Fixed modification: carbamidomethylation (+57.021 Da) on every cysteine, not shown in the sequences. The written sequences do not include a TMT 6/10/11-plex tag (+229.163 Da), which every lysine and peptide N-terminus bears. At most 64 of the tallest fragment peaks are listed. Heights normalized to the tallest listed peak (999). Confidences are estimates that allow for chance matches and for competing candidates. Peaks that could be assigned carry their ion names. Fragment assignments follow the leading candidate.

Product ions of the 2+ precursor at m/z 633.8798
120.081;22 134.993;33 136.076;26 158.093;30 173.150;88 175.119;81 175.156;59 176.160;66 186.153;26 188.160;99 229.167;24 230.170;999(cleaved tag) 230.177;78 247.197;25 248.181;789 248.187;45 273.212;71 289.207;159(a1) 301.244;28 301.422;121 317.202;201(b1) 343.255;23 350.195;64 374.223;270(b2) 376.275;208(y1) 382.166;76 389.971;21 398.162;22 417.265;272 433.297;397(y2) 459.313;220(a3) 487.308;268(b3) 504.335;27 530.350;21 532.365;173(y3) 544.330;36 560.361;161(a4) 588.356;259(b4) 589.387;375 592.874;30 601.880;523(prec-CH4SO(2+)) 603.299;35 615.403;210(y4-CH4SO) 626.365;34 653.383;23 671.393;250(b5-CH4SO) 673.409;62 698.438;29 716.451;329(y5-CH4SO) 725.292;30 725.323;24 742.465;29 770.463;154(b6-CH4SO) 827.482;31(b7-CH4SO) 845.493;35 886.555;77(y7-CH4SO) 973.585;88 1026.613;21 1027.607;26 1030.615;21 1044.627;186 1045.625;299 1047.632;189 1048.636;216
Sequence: SGLTM[+15.9949]VGK
Confidence: very high
Other possibilities: -
Formula: C49[13C]8H101N11[15N]2O16S; Theoretical neutral mass: 1265.7419 Da; Precursor mass error: +2.5 ppm; Intensity explained: 55%; Backbone bonds with an ion: 7 of 7; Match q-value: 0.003

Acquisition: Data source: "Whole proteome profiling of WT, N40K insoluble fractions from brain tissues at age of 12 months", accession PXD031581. The sample was sourced from Mus musculus. Sample details: run type: fraction series; material: hippocampus; time: 12 months of age; extract: RIPA-insoluble fraction (8 M urea, 2% SDS); tmt mix: wild type and N40K transgenic; fraction: 25. Proteolytic enzyme: trypsin. The spectra come from Q Exactive HF, and fragmentation was by HCD.